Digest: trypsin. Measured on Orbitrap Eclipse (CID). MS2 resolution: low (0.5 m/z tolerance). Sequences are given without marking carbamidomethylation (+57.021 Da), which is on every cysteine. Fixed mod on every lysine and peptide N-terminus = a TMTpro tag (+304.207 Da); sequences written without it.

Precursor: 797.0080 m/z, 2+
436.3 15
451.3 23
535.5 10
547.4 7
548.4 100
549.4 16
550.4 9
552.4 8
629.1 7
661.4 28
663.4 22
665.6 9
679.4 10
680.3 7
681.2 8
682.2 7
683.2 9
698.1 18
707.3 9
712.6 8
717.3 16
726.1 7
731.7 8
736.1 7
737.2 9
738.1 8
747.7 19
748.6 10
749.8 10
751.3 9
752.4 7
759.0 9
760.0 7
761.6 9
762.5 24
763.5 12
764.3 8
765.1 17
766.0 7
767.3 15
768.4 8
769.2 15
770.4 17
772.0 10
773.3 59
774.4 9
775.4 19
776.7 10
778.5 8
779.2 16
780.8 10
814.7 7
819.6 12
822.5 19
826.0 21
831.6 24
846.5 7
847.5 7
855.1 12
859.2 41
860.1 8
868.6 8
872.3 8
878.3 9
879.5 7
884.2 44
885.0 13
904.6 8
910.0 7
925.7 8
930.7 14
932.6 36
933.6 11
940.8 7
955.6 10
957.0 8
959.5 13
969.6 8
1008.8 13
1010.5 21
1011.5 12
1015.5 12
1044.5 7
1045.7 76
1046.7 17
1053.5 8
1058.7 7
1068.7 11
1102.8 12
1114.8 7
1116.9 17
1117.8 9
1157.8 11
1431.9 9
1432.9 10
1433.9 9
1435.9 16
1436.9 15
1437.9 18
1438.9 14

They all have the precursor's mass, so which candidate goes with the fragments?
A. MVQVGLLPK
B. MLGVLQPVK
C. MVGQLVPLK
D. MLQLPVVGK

A, sequence MVQVGLLPK.

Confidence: confident
Peak assignments: y1 +K (451.3); y2 +P (548.4); y3 +L (661.4); y5 +GL (831.6); y6 +V (930.7); y7 +Q (1058.7); y8 +V (1157.8); b1 +M (436.3); b3 +VQ (663.4); b4 +V (762.5); b5 +G (819.6); b6 +L (932.6); b7 +L (1045.7); y2 iso1 (549.4); b4 iso1 (763.5); b6 iso1 (933.6); b7 iso1 (1046.7)